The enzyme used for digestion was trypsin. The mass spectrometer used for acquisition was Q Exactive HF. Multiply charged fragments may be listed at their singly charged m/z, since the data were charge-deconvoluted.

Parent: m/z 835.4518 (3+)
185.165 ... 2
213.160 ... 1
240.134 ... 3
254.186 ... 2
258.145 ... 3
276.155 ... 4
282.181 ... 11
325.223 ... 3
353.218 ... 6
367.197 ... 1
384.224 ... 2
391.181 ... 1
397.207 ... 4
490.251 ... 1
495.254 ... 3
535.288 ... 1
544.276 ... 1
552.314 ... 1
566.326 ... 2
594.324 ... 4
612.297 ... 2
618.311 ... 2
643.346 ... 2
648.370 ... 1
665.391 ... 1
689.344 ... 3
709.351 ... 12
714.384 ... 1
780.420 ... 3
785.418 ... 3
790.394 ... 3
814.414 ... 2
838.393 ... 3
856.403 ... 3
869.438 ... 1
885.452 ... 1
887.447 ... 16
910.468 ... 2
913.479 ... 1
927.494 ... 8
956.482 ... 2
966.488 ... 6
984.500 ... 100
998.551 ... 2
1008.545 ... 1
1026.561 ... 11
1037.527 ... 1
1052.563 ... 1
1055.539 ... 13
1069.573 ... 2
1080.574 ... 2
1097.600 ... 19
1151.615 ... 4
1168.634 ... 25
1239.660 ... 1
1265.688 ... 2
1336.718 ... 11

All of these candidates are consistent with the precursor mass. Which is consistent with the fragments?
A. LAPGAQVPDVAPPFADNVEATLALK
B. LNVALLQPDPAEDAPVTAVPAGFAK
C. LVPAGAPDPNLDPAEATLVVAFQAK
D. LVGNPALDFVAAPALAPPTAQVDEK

D.

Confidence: confident
Assigned peaks: a2 at 185.165, b2 at 213.160, internal AAP at 240.134, y2-H2O at 258.145, y2 at 276.155, internal PAL at 282.181, internal APAL at 353.218, b4-NH3 at 367.197, b4 at 384.224, y3 at 391.181, internal PALD at 397.207, y4 at 490.251, internal PPTAQ at 495.254, b6-NH3 at 535.288, internal PALDF at 544.276, b6 at 552.314, internal PPTAQV at 594.324, internal PTAQVD at 612.297, y5 at 618.311, internal PALDFV at 643.346, b7-NH3 at 648.370, y6 at 689.344, b8 at 780.420, y7 at 790.394, y8-H2O at 869.438, y8 at 887.447, b9-NH3 at 910.468, b9 at 927.494, y9-H2O at 966.488, y9 at 984.500, b10-H2O at 1008.545, b10 at 1026.561, y10-H2O at 1037.527, y10 at 1055.539, b11-NH3 at 1080.574, b11 at 1097.600, b12-NH3 at 1151.615, b12 at 1168.634, y12 at 1239.660, b13 at 1265.688, b14 at 1336.718